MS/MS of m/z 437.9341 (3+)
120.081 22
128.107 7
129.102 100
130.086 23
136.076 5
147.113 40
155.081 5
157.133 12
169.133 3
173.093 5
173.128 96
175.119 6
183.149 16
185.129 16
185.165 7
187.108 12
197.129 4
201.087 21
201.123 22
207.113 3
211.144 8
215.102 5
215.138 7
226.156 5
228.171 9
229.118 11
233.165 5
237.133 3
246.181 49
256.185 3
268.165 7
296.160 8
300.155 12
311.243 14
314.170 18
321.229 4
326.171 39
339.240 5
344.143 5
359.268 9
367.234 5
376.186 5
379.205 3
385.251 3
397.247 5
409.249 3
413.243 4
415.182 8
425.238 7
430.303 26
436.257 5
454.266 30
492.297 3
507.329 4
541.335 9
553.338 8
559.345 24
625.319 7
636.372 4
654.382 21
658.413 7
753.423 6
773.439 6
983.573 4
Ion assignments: y(1)-H2O (129.102); a(2) (173.128); y(2) (246.181); y(1) (147.113); internal-PLD (326.171); internal-KPLD (454.266); y(4) (430.303); y(5) (559.345); y(1)-NH3 (130.086); b(2) (201.123); internal-EA (201.087); b(6) (654.382); internal-EAI (314.170); internal-AI (185.129); internal-PL-CO (183.149); internal-VEA (300.155); internal-DV-CO (187.108); internal-AI-CO (157.133); internal-LD (229.118); y(3) (359.268); y(2)-H2O (228.171); y(5)-H2O (541.335); internal-DVEA (415.182); internal-PL (211.144); internal-EAI-H2O (296.160); internal-PLDVEA (625.319); y(6) (658.413); internal-PLDV (425.238); y(7) (773.439); internal-IKP (339.240); internal-KP (226.156); internal-DVE (344.143); internal-EA-CO (173.093); internal-DV (215.102); y(9) (983.573); b(6)-H2O (636.372); y(9)²⁺ (492.297)
Candidate peptides:
1. SIKPLDVEAIVK: 0.99
Modifications: none
Precursor mass error: -0.4 ppm
Share of listed intensity explained: 82%
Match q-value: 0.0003
Neutral mass: 1310.780 Da

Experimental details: Recorded for this sample: organism: Alternaria alternata; material: resting conidia. The protease here was trypsin. Measurements were performed with Q Exactive as the instrument.